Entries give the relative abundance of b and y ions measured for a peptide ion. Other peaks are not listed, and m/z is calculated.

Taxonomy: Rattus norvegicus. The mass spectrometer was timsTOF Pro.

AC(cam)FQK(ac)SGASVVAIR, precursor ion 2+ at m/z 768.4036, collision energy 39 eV
m_z:232.075; int:69; annotation:b2+
m_z:359.240; int:69; annotation:y3+
m_z:379.143; int:47; annotation:b3+
m_z:458.309; int:92; annotation:y4+
m_z:507.202; int:65; annotation:b4+
m_z:557.377; int:58; annotation:y5+
m_z:644.409; int:32; annotation:y6+
m_z:677.308; int:38; annotation:b5+
m_z:715.446; int:41; annotation:y7+
m_z:764.340; int:100; annotation:b6+
m_z:772.468; int:53; annotation:y8+
m_z:859.500; int:63; annotation:y9+
m_z:892.398; int:37; annotation:b8+
m_z:979.430; int:8; annotation:b9+
m_z:1029.605; int:37; annotation:y10+
m_z:1157.664; int:56; annotation:y11+
m_z:1248.604; int:38; annotation:b12+
m_z:1304.732; int:19; annotation:y12+

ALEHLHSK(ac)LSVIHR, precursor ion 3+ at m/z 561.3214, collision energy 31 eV
m_z:312.178; int:10; annotation:y2+
m_z:425.262; int:36; annotation:y3+
m_z:451.230; int:39; annotation:b4+
m_z:479.759; int:100; annotation:b8++
m_z:524.330; int:6; annotation:y4+
m_z:536.301; int:45; annotation:b9++
m_z:559.825; int:42; annotation:y9++
m_z:564.314; int:14; annotation:b5+
m_z:579.817; int:28; annotation:b10++
m_z:611.362; int:72; annotation:y5+
m_z:616.367; int:42; annotation:y10++
m_z:684.897; int:38; annotation:y11++
m_z:701.373; int:21; annotation:b6+
m_z:724.446; int:30; annotation:y6+
m_z:749.418; int:47; annotation:y12++
m_z:788.405; int:14; annotation:b7+
m_z:805.960; int:42; annotation:y13++
m_z:894.552; int:22; annotation:y7+
m_z:958.510; int:5; annotation:b8+
m_z:981.584; int:26; annotation:y8+

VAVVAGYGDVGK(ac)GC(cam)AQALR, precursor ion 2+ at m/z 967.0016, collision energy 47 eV
m_z:270.181; int:24; annotation:b3+
m_z:288.203; int:40; annotation:y2+
m_z:359.240; int:100; annotation:y3+
m_z:369.250; int:74; annotation:b4+
m_z:440.287; int:29; annotation:b5+
m_z:487.299; int:19; annotation:y4+
m_z:497.308; int:76; annotation:b6+
m_z:558.336; int:52; annotation:y5+
m_z:660.372; int:57; annotation:b7+
m_z:775.388; int:30; annotation:y7+
m_z:832.420; int:43; annotation:b9+
m_z:931.488; int:19; annotation:b10+
m_z:945.493; int:43; annotation:y8+
m_z:988.510; int:29; annotation:b11+
m_z:1002.515; int:55; annotation:y9+
m_z:1101.583; int:17; annotation:y10+
m_z:1216.610; int:17; annotation:y11+
m_z:1273.632; int:27; annotation:y12+
m_z:1436.695; int:17; annotation:y13+
m_z:1493.717; int:38; annotation:y14+
m_z:1564.754; int:16; annotation:y15+

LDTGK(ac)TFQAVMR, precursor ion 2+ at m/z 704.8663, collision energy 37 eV
m_z:306.159; int:37; annotation:y2+
m_z:405.228; int:38; annotation:y3+
m_z:476.265; int:100; annotation:y4+
m_z:557.293; int:37; annotation:b5+
m_z:604.324; int:21; annotation:y5+
m_z:658.341; int:29; annotation:b6+
m_z:751.392; int:93; annotation:y6+
m_z:805.409; int:11; annotation:b7+
m_z:852.440; int:84; annotation:y7+
m_z:1004.505; int:4; annotation:b9+
m_z:1022.545; int:27; annotation:y8+
m_z:1079.567; int:34; annotation:y9+
m_z:1103.573; int:11; annotation:b10+
m_z:1180.614; int:37; annotation:y10+
m_z:1295.641; int:29; annotation:y11+

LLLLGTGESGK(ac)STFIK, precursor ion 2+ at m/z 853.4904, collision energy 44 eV
m_z:227.175; int:41; annotation:b2+
m_z:340.259; int:100; annotation:b3+
m_z:407.265; int:24; annotation:y3+
m_z:453.344; int:30; annotation:b4+
m_z:508.313; int:50; annotation:y4+
m_z:510.365; int:32; annotation:b5+
m_z:595.345; int:28; annotation:y5+
m_z:611.413; int:30; annotation:b6+
m_z:668.434; int:14; annotation:b7+
m_z:765.451; int:64; annotation:y6+
m_z:797.477; int:23; annotation:b8+
m_z:822.472; int:19; annotation:y7+
m_z:884.509; int:45; annotation:b9+
m_z:909.504; int:93; annotation:y8+
m_z:941.530; int:6; annotation:b10+
m_z:1038.547; int:22; annotation:y9+
m_z:1095.568; int:44; annotation:y10+
m_z:1111.636; int:6; annotation:b11+
m_z:1196.616; int:28; annotation:y11+
m_z:1253.637; int:45; annotation:y12+
m_z:1299.715; int:20; annotation:b13+
m_z:1366.721; int:21; annotation:y13+
m_z:1559.868; int:52; annotation:b15+

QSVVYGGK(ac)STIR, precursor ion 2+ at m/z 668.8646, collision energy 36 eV
m_z:216.098; int:81; annotation:b2+
m_z:315.166; int:66; annotation:b3+
m_z:389.251; int:46; annotation:y3+
m_z:414.235; int:24; annotation:b4+
m_z:476.283; int:15; annotation:y4+
m_z:577.298; int:32; annotation:b5+
m_z:646.388; int:29; annotation:y5+
m_z:703.410; int:61; annotation:y6+
m_z:760.431; int:100; annotation:y7+
m_z:923.495; int:91; annotation:y8+
m_z:1022.563; int:34; annotation:y9+
m_z:1121.631; int:22; annotation:y10+
m_z:1208.663; int:19; annotation:y11+

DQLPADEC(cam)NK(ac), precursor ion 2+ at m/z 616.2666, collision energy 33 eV
m_z:244.093; int:100; annotation:b2+
m_z:303.166; int:80; annotation:y2+
m_z:357.177; int:45; annotation:b3+
m_z:463.197; int:37; annotation:y3+
m_z:525.267; int:35; annotation:b5+
m_z:592.240; int:58; annotation:y4+
m_z:640.294; int:7; annotation:b6+
m_z:707.266; int:69; annotation:y5+
m_z:769.336; int:40; annotation:b7+
m_z:778.304; int:54; annotation:y6+
m_z:875.356; int:92; annotation:y7+
m_z:929.367; int:22; annotation:b8+
m_z:988.440; int:36; annotation:y8+
m_z:1043.410; int:27; annotation:b9+

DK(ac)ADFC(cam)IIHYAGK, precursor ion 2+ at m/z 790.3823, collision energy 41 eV
m_z:204.134; int:43; annotation:y2+
m_z:275.171; int:23; annotation:y3+
m_z:286.140; int:100; annotation:b2+
m_z:357.177; int:24; annotation:b3+
m_z:438.235; int:47; annotation:y4+
m_z:472.204; int:27; annotation:b4+
m_z:575.294; int:57; annotation:y5+
m_z:619.272; int:18; annotation:b5+
m_z:688.378; int:55; annotation:y6+
m_z:779.303; int:14; annotation:b6+
m_z:801.462; int:27; annotation:y7+
m_z:892.387; int:55; annotation:b7+
m_z:961.492; int:55; annotation:y8+
m_z:1005.471; int:15; annotation:b8+
m_z:1108.561; int:18; annotation:y9+
m_z:1142.530; int:20; annotation:b9+
m_z:1223.588; int:33; annotation:y10+
m_z:1294.625; int:12; annotation:y11+
m_z:1305.593; int:21; annotation:b10+
m_z:1376.630; int:24; annotation:b11+
m_z:1433.652; int:11; annotation:b12+

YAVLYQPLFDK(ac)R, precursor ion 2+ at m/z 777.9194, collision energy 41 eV
m_z:235.108; int:43; annotation:b2+
m_z:334.176; int:89; annotation:b3+
m_z:345.224; int:52; annotation:y2+
m_z:447.260; int:18; annotation:b4+
m_z:460.251; int:25; annotation:y3+
m_z:607.320; int:44; annotation:y4+
m_z:610.324; int:23; annotation:b5+
m_z:720.404; int:47; annotation:y5+
m_z:738.382; int:26; annotation:b6+
m_z:817.457; int:100; annotation:y6+
m_z:835.435; int:47; annotation:b7+
m_z:945.515; int:93; annotation:y7+
m_z:1095.587; int:38; annotation:b9+
m_z:1108.579; int:45; annotation:y8+
m_z:1221.663; int:35; annotation:y9+
m_z:1320.731; int:31; annotation:y10+
m_z:1391.768; int:40; annotation:y11+

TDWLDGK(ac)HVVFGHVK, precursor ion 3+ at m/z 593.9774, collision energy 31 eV
m_z:246.181; int:29; annotation:y2+
m_z:403.161; int:19; annotation:b3+
m_z:440.262; int:26; annotation:y4+
m_z:498.233; int:42; annotation:b8++
m_z:516.245; int:19; annotation:b4+
m_z:546.819; int:36; annotation:y9++
m_z:575.330; int:33; annotation:y10++
m_z:587.330; int:56; annotation:y5+
m_z:632.844; int:93; annotation:y11++
m_z:686.398; int:47; annotation:y6+
m_z:688.294; int:4; annotation:b6+
m_z:689.385; int:100; annotation:y12++
m_z:767.875; int:37; annotation:b13++
m_z:782.425; int:65; annotation:y13++
m_z:785.467; int:8; annotation:y7+
m_z:839.939; int:36; annotation:y14++
m_z:922.526; int:25; annotation:y8+
m_z:995.458; int:17; annotation:b8+
m_z:1092.631; int:10; annotation:y9+
m_z:1264.680; int:8; annotation:y11+
m_z:1377.764; int:11; annotation:y12+

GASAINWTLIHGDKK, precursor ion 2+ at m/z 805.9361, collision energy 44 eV
m_z:275.208; int:85; annotation:y2+
m_z:287.135; int:33; annotation:b4+
m_z:400.219; int:93; annotation:b5+
m_z:447.256; int:49; annotation:y4+
m_z:514.262; int:58; annotation:b6+
m_z:584.315; int:84; annotation:y5+
m_z:697.399; int:40; annotation:y6+
m_z:700.341; int:73; annotation:b7+
m_z:801.389; int:48; annotation:b8+
m_z:810.483; int:67; annotation:y7+
m_z:911.531; int:100; annotation:y8+
m_z:914.473; int:11; annotation:b9+
m_z:1097.610; int:81; annotation:y9+
m_z:1164.616; int:50; annotation:b11+
m_z:1211.653; int:65; annotation:y10+
m_z:1324.737; int:58; annotation:y11+
m_z:1336.664; int:47; annotation:b13+

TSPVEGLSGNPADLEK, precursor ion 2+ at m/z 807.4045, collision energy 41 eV
m_z:385.208; int:17; annotation:b4+
m_z:389.239; int:32; annotation:y3+
m_z:504.266; int:67; annotation:y4+
m_z:514.251; int:16; annotation:b5+
m_z:571.272; int:48; annotation:b6+
m_z:672.356; int:35; annotation:y6+
m_z:684.356; int:39; annotation:b7+
m_z:771.388; int:43; annotation:b8+
m_z:786.399; int:40; annotation:y7+
m_z:843.421; int:16; annotation:y8+
m_z:930.453; int:100; annotation:y9+
m_z:942.453; int:27; annotation:b10+
m_z:1043.537; int:42; annotation:y10+
m_z:1100.558; int:92; annotation:y11+
m_z:1229.601; int:56; annotation:y12+
m_z:1328.669; int:33; annotation:y13+
m_z:1425.722; int:7; annotation:y14+

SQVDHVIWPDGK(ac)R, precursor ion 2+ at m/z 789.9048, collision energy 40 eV
m_z:216.098; int:36; annotation:b2+
m_z:315.166; int:48; annotation:b3+
m_z:402.246; int:53; annotation:y3+
m_z:517.273; int:28; annotation:y4+
m_z:567.252; int:64; annotation:b5+
m_z:614.326; int:29; annotation:y5+
m_z:666.321; int:12; annotation:b6+
m_z:779.405; int:29; annotation:b7+
m_z:800.405; int:100; annotation:y6+
m_z:913.489; int:34; annotation:y7+
m_z:965.484; int:72; annotation:b8+
m_z:1012.557; int:58; annotation:y8+
m_z:1149.616; int:35; annotation:y9+
m_z:1177.564; int:68; annotation:b10+
m_z:1234.585; int:45; annotation:b11+